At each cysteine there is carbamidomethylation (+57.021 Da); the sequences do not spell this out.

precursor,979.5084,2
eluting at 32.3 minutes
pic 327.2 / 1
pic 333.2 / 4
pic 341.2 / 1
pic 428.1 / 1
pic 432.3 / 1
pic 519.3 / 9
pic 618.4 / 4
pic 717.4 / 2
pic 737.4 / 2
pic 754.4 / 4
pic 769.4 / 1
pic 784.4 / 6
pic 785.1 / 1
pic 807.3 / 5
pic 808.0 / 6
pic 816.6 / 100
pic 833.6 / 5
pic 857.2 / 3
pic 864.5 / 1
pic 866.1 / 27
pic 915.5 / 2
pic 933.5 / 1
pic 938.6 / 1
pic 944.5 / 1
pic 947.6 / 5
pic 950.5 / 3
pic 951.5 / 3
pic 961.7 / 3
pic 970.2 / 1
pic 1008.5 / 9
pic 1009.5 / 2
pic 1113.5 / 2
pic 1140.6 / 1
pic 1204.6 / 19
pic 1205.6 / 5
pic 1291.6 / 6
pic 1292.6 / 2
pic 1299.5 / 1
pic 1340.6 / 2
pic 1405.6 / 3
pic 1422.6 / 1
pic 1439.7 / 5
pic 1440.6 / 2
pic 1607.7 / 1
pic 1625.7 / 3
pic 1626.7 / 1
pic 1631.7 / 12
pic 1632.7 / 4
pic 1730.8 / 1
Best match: VQVPENSPVGSM[Oxidation]VVSVSAR
Certainty: confident, 99%
Mods: oxidation on M12
Matched intensity: 84%
Bond coverage: 10 of 18
Ions assigned:
  333.2 y3 +SAR
  519.3 y5 +SV
  618.4 y6 +V
  717.4 y7 +V
  1008.5 y10 +GSM[Oxidation]
  1204.6 y12 +PV
  1291.6 y13 +S
  1405.6 y14 +N
  1631.7 y16 +PE
  816.6 y16 2+
  866.1 y17 2+ +V
  754.4 b7
  950.5 b9 +PV
  1340.6 b13
  1439.7 b14 +V
  1625.7 b16 +SV
  807.3 y16-H2O 2+
  737.4 b7-NH3
  833.6 b8-H2O
  1422.6 b14-NH3
  1009.5 y10 iso1
  1205.6 y12 iso1
  1292.6 y13 iso1
  1440.6 b14 iso1
  1626.7 b16 iso1
  1632.7 y16 iso1

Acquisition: How were the spectra acquired? On Orbitrap Fusion ETD, using CID. Expect fragment mass errors of up to 0.5 m/z. The sample consists of synthetic peptides.